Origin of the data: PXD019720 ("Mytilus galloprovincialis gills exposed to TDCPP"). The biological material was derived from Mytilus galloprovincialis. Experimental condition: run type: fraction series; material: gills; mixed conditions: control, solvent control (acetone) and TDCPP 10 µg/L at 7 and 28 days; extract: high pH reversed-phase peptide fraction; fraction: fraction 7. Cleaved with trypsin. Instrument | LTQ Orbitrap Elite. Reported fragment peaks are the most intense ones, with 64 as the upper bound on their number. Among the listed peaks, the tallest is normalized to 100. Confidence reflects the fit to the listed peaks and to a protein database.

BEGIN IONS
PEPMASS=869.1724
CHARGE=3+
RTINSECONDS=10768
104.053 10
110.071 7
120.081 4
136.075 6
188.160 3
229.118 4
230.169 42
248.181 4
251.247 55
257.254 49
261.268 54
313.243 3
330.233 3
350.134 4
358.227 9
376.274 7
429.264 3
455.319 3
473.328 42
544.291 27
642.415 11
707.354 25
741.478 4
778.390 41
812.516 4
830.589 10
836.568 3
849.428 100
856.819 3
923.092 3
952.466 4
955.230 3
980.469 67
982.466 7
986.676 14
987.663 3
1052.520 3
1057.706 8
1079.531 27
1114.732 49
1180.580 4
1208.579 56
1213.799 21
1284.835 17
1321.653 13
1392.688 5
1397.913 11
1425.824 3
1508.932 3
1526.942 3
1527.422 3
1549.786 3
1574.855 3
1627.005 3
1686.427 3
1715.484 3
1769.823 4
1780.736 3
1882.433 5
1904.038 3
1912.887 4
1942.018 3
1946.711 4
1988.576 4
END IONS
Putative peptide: (tmt)-QADYAAMVELAVGAGVK(tmt)PK(tmt)
How sure: 0.99
Could also be: none in contention
Modified residues: a TMT 6/10/11-plex tag on the N-terminus, a TMT 6/10/11-plex tag on K17 and a TMT 6/10/11-plex tag on K19
Precursor error: +1.4 ppm
Share of listed intensity explained: 69%
Bond coverage: 17 of 18
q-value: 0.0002
Protein: ATP synthase F(0) complex subunit e, mitochondrial (MGAL_10B020123, A0A8B6H2X2)
Residues: 65-83
Measured neutral mass: 2604.495 Da
Marked peaks: [(104.05, "M immonium"), (136.08, "Y immonium"), (229.12, "internal VE"), (230.17, "whole tag"), (330.23, "a1"), (350.13, "internal ADY"), (358.23, "b1"), (376.27, "y1"), (429.26, "b2"), (455.32, "y2-H2O"), (473.33, "y2"), (544.29, "b3"), (707.35, "b4"), (778.39, "b5"), (830.59, "y3"), (849.43, "b6"), (952.47, "a7"), (980.47, "b7"), (986.68, "y5"), (1057.71, "y6"), (1079.53, "b8"), (1114.73, "y7"), (1180.58, "a9"), (1208.58, "b9"), (1213.80, "y8"), (1284.84, "y9"), (1321.65, "b10"), (1392.69, "b11"), (1397.91, "y10")]